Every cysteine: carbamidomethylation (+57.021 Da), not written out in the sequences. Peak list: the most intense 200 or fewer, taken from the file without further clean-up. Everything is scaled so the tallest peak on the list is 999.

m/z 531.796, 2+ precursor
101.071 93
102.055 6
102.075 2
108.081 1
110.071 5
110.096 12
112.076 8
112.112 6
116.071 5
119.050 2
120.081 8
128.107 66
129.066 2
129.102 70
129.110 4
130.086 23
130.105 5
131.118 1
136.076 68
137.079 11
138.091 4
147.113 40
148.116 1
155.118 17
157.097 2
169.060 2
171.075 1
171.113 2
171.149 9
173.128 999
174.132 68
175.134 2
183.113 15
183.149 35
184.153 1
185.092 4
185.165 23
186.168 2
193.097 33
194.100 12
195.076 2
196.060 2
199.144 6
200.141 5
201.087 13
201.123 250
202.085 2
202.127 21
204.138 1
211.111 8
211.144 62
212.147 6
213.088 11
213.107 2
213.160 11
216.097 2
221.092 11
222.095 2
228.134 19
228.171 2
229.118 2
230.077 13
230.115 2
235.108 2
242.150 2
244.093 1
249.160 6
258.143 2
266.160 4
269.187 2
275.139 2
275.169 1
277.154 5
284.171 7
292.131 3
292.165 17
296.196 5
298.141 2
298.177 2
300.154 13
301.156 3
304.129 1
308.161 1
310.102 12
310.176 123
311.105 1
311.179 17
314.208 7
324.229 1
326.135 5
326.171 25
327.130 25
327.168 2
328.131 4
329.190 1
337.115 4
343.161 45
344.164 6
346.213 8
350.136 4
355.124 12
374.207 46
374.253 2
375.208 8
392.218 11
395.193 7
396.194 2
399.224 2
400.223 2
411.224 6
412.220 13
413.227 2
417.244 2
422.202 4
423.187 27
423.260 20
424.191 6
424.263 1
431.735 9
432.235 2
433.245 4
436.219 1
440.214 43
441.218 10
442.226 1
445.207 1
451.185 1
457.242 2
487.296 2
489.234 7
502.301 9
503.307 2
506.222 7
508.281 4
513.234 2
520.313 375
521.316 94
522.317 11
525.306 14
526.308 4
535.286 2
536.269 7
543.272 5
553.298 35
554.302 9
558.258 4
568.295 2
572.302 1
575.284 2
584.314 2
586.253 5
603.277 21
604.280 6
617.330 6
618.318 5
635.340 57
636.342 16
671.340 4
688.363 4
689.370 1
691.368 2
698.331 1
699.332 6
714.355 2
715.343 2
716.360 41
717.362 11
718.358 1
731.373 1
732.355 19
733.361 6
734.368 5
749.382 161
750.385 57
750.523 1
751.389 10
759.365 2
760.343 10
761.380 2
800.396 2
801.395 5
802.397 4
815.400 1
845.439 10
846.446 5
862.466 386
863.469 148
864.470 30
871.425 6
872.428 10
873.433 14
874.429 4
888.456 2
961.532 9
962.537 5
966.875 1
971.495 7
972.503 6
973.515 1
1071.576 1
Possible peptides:
#1 TVINDPLYK (near certain)
Share of listed intensity explained: 81%; Bonds covered: 8 of 8; Measured neutral mass: 1061.577 Da; Order not shown by the fragments: none
Peak identities: 173.128 a2+ | 862.466 y7+ | 520.313 y4+ | 201.123 b2+ | 749.382 y6+ | 863.469 y7+ 13C | 310.176 y2+ | 521.316 y4+ 13C | 129.102 y1-H2O+ | 174.132 a2+ 13C | 136.076 Y immonium | 211.144 PL internal | 635.340 y5+ | 750.385 y6+ 13C | 374.207 PLY internal | 343.161 IND internal | 440.214 INDP internal | 147.113 y1+ | 183.149 PL-CO internal | 864.470 y7+ 13C2 | 326.171 DPL internal | 327.130 NDP internal | 185.165 VI-CO internal | 130.086 y1-NH3+ | 202.127 b2+ 13C | 423.260 y3+ | 732.355 y6-NH3+ | 228.134 IN internal | 292.165 y2-H2O+ | 311.179 y2+ 13C | 636.342 y5+ 13C | 183.113 b2-H2O+ | 230.077 ND internal | 522.317 y4+ 13C2 | 213.088 DP internal | 137.079 Y immonium 13C | 213.160 VI internal | 751.389 y6+ 13C2 | 845.439 y7-NH3+ | 441.218 INDP internal 13C | 961.532 y8+ | 502.301 y4-H2O+ | 431.735 y7++ | 375.208 PLY internal 13C | 314.208 b3+ | 489.234 DPLY internal | 212.147 PL internal 13C | 411.224 b4-NH3+ | 344.164 IND internal 13C | 249.160 LY-CO internal | 617.330 y5-H2O+ | 733.361 y6-NH3+ 13C | 277.154 LY internal | 130.105 y1-H2O+ 13C | 200.141 IN-CO internal | 618.318 y5-NH3+ | 543.272 b5+ | 962.537 y8+ 13C | 846.446 y7-NH3+ 13C | 296.196 b3-H2O+ | 734.368 y6-NH3+ 13C2 | 185.092 DP-CO internal | 328.131 NDP internal 13C | 175.134 a2+ 13C2 | 186.168 VI-CO internal 13C | 432.235 y7++ 13C | 503.307 y4-H2O+ 13C | 424.263 y3+ 13C | 442.226 VIND internal | 731.373 y6-H2O+ | 148.116 y1+ 13C | 184.153 PL-CO internal 13C

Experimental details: Taxon: Homo sapiens. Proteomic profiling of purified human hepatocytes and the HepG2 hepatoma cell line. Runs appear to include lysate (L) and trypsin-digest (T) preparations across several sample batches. Conditions of this sample: method: Q Exactive, LC-MS/MS. Enzyme used for proteolysis: trypsin. Precursors were fragmented using HCD.